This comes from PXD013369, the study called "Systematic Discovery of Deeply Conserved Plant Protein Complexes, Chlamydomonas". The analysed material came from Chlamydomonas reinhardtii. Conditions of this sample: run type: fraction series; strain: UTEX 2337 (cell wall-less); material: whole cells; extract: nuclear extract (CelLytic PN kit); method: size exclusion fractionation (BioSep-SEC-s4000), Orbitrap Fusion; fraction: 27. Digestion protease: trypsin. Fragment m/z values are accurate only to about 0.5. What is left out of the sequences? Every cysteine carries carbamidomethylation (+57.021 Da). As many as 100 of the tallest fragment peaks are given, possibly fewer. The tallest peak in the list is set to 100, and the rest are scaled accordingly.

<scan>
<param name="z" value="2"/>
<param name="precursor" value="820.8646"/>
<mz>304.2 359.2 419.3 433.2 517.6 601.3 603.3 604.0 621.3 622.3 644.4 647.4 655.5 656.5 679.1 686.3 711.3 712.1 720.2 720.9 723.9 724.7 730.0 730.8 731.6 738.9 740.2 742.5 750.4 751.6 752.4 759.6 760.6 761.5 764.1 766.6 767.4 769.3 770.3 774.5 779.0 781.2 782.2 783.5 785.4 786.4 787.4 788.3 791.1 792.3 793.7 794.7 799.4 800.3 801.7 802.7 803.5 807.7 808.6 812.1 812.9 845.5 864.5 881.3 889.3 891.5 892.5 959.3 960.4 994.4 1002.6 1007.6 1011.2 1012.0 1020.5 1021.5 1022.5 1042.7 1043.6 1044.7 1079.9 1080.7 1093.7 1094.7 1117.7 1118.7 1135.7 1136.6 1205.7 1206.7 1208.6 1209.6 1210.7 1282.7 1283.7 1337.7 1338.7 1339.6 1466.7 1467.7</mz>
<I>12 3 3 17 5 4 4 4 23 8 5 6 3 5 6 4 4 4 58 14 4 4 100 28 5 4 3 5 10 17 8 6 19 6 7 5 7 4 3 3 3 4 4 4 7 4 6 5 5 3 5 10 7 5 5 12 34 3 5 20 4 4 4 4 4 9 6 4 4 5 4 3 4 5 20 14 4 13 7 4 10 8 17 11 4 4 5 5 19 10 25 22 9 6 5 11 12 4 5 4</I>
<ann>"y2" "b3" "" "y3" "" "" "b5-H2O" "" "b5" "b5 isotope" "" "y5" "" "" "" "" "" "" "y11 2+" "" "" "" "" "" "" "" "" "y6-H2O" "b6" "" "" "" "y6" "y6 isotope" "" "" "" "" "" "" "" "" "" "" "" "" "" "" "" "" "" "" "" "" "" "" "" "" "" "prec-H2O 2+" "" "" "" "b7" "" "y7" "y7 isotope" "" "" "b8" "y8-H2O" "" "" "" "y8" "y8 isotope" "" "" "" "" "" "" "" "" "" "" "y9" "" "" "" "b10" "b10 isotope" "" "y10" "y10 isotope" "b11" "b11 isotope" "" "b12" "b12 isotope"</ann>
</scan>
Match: SDRFDEMIVDEER, probability 99%
Chemical formula: C67H105N19O27S
Backbone bonds with an ion: 10 of 12
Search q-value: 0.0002